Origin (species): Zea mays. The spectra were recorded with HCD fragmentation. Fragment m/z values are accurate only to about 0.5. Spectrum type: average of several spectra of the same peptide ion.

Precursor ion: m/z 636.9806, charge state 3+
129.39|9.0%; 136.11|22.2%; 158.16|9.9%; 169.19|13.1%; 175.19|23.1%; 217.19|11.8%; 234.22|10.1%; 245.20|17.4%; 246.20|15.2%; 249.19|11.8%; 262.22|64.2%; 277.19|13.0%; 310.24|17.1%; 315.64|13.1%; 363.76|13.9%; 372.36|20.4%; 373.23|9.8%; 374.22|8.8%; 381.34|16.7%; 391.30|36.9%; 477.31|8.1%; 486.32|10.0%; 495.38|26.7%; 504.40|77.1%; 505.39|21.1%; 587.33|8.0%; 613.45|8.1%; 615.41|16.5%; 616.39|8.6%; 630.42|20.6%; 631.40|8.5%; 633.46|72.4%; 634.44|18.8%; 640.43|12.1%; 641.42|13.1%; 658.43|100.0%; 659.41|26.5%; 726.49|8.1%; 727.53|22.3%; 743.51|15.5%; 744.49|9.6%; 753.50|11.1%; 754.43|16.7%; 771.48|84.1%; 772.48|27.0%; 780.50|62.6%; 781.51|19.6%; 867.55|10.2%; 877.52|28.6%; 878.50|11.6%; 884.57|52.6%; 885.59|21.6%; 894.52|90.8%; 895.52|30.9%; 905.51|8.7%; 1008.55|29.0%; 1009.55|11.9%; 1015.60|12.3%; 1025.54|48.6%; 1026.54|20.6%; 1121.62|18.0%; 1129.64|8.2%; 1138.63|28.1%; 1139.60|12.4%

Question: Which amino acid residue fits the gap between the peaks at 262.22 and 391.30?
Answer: The residue mass of glutamate (E) is 129.04, which matches the gap of 129.08.

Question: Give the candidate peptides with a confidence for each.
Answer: ATHANYILMNFEIESR [near certain, 99%]

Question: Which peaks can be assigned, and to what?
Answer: Imm-Y (136.11), y_1-NH3 (158.16), y_1 (175.19), y_2-NH3 (245.20), y_2 (262.22), b_3 (310.24), b_4 (381.34), y_3 (391.30), b_5-H2O (477.31), y_4-H2O (486.32), b_5 (495.38), y_4 (504.40), y_4 isotope (505.39), y_5-H2O (615.41), y_5 (633.46), y_5 isotope (634.44), b_6-H2O (640.43), b_6 (658.43), b_6 isotope (659.41), a_7 (743.51), b_7-H2O (753.50), b_7-NH3 (754.43), b_7 (771.48), b_7 isotope (772.48), y_6 (780.50), y_6 isotope (781.51), y_7-NH3 (877.52), y_7-NH3 isotope (878.50), b_8 (884.57), b_8 isotope (885.59), y_7 (894.52), y_7 isotope (895.52), y_8-NH3 (1008.55), y_8-NH3 isotope (1009.55), b_9 (1015.60), y_8 (1025.54), y_8 isotope (1026.54), y_9-NH3 (1121.62), b_10 (1129.64), y_9 (1138.63), y_9 isotope (1139.60)

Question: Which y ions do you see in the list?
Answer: y1, y2, y3, y4, y5, y6, y7, y8 and y9.